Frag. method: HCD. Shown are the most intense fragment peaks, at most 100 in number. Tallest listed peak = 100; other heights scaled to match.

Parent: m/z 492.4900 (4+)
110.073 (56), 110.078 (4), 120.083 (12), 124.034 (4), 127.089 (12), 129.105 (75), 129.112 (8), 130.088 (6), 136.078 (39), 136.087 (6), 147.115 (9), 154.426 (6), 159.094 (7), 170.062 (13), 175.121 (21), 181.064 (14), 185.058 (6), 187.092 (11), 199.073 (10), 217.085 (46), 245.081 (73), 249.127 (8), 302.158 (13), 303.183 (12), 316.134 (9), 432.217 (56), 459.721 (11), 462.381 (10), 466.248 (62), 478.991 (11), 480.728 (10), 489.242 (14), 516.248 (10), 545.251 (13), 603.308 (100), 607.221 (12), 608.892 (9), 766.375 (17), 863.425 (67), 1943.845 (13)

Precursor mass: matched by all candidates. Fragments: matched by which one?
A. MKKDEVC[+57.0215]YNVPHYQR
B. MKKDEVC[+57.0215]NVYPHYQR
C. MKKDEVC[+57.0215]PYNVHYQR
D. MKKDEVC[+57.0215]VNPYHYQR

The answer is D, MKKDEVC[+57.0215]VNPYHYQR. How many b and y ions does each candidate match? 5 for A, 7 for B, 5 for C and 9 for D.

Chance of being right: 99%
Peak labels: 603.308 is y4, 245.081 is int. DE, 863.425 is y6, 466.248 is y3, 432.217 is y6^2, 110.073 is Imm-H, 217.085 is int. DE-CO, 136.078 is Imm-Y, 175.121 is y1, 766.375 is y5, 489.242 is y7^2, 302.158 is y4^2, 303.183 is y2, 480.728 is y7-NH3^2, 130.088 is b3^3